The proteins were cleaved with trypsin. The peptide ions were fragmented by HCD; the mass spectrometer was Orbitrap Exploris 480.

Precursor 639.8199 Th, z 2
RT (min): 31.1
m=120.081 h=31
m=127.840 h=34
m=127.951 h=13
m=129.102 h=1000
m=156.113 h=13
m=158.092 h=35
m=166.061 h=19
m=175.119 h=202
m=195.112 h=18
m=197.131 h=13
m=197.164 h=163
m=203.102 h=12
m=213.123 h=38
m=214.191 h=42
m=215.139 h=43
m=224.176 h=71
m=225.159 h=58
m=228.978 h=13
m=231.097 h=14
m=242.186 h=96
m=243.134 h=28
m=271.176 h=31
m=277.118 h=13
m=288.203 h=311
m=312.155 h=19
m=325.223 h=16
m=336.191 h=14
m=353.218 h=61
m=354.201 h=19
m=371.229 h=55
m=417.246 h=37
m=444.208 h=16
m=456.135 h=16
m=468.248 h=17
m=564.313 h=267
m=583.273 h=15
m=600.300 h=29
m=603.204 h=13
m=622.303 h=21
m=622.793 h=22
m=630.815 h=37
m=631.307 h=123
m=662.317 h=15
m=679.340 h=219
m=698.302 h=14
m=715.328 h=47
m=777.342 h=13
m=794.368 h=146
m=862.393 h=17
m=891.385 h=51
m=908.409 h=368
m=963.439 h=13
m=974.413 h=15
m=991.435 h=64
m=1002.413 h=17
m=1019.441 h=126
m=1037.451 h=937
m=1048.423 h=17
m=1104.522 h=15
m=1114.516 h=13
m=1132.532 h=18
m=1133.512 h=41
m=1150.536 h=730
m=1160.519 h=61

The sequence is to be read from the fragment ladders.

The precursor's neutral mass is 1277.625 Da, given m/z 639.8199 and charge 2+.

y series, C-terminal residue first, counted from water plus a proton (19.018):
y1 175.119: +156.101 = R
y2 288.203: +113.084 = L/I
y3 417.246: +129.043 = E
y4 564.313: +147.067 = F
y5 679.340: +115.027 = D
y6 794.368: +115.028 = D
y7 908.409: +114.041 = N
y8 1037.451: +129.042 = E
y9 1150.536: +113.085 = L/I
The gap from the last y ion to the whole peptide (MH+) is 128.10, which corresponds to K

b series read N-terminus first; origin at a proton (1.007):
b2 242.186: +241.179 = tentatively K + L/I, order unknown
b3 371.229: +129.043 = E
b5 600.300: +229.071 = tentatively D + N, order unknown
b6 715.328: +115.028 = D
b7 862.393: +147.065 = F
b8 991.435: +129.042 = E
b9 1104.522: +113.087 = L/I
What remains between the final b ion and the whole peptide (MH+, less water)? 156.10 = R

matched_peptide = KLENDDFELR; calculated_mass = 1277.625 Da. Note that the steps do not separate L from I.

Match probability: 99%
Assignments: {"120.08": "imm. F", "158.09": "y1-NH3", "175.12": "y1", "214.19": "a2", "215.14": "int LE-CO", "224.18": "b2-H2O", "225.16": "b2-NH3", "242.19": "b2", "243.13": "int LE", "271.18": "y2-NH3", "277.12": "int FE", "288.20": "y2", "353.22": "b3-H2O", "354.20": "b3-NH3", "371.23": "b3", "417.25": "y3", "468.25": "b4-NH3", "564.31": "y4", "583.27": "b5-NH3", "600.30": "b5", "630.82": "p-H2O^2", "631.31": "p-NH3^2", "662.32": "y5-NH3", "679.34": "y5", "698.30": "b6-NH3", "715.33": "b6", "777.34": "y6-NH3", "794.37": "y6", "862.39": "b7", "891.39": "y7-NH3", "908.41": "y7", "963.44": "a8", "974.41": "b8-NH3", "991.44": "b8", "1019.44": "y8-H2O", "1037.45": "y8", "1104.52": "b9", "1132.53": "y9-H2O", "1133.51": "y9-NH3", "1150.54": "y9"}